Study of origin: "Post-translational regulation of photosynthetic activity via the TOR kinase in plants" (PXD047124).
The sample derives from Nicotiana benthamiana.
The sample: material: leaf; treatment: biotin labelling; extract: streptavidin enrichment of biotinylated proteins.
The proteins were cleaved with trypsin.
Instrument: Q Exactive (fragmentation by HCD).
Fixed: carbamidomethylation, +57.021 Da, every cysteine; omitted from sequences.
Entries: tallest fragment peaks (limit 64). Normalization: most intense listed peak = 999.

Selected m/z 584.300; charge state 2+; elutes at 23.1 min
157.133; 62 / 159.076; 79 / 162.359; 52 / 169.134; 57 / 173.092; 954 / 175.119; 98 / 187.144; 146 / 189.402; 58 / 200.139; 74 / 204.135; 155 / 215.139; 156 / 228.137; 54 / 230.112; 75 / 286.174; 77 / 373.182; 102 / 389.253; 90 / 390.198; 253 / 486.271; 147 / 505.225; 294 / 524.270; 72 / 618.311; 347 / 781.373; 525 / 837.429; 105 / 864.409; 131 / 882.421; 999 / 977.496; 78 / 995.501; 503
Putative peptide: TALTYLDGEGK
Confidence: 99%
Molecular formula: C51H82N12O19; Matched intensity: 80%; Backbone bonds with an ion: 7 of 10; Precursor neutral mass: 1166.585 Da; Order taken from the database: T1-A2, G8-E9, G10-K11
Labelled peaks: y8+ at 882.421 | b2+ at 173.092 | y7+ at 781.373 | y9+ at 995.501 | y6+ at 618.311 | y5+ at 505.225 | y4+ at 390.198 | int(LT) at 215.139 | y2+ at 204.135 | int(LT-CO) at 187.144 | y8-H2O+ at 864.409 | y9-H2O+ at 977.496 | b3+ at 286.174